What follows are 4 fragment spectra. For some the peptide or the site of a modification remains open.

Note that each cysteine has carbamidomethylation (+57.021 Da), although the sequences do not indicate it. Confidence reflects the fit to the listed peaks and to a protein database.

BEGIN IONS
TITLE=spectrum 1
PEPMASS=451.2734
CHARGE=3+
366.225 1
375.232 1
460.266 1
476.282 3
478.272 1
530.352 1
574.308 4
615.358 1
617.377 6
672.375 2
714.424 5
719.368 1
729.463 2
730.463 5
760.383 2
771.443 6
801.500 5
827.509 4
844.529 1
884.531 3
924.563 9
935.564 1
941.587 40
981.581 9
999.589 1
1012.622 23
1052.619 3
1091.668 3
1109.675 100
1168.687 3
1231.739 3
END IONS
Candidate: not identified

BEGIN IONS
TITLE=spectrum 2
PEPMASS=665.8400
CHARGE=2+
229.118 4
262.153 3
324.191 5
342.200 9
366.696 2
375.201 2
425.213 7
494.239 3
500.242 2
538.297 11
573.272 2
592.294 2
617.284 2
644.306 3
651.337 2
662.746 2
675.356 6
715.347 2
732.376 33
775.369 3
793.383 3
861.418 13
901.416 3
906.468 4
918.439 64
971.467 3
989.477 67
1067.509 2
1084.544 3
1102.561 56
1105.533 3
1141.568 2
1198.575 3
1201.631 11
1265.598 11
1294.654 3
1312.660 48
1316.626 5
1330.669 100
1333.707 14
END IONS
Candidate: no reliable match

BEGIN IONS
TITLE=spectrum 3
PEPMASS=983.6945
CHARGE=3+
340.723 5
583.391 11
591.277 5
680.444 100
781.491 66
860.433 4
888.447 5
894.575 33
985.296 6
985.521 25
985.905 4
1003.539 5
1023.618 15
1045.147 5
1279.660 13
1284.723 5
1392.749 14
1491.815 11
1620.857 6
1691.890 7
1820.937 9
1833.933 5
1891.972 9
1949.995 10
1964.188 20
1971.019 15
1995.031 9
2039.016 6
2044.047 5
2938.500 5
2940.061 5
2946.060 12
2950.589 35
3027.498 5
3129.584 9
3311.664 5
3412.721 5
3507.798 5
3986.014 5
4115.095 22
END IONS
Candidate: unknown

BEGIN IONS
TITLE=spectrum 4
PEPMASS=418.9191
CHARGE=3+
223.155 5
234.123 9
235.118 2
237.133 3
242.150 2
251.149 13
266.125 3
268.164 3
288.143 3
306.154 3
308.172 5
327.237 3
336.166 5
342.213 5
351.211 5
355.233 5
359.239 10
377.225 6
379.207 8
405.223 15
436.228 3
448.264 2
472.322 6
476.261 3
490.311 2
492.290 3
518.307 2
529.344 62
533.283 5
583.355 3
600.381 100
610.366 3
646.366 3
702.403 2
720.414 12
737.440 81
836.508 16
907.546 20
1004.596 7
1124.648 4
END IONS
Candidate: unidentified

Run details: Sample organism: Mus musculus. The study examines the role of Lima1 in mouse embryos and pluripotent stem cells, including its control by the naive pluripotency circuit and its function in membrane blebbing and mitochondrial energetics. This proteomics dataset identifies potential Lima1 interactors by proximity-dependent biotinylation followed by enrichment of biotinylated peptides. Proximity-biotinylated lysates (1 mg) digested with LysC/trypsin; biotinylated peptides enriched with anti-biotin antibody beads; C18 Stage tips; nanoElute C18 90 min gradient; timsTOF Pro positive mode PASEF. Proteins were cut into peptides with trypsin. The instrument was timsTOF Pro. Peaks come from MaxQuant's processed lists, in which most multiply charged fragments are given as 1+.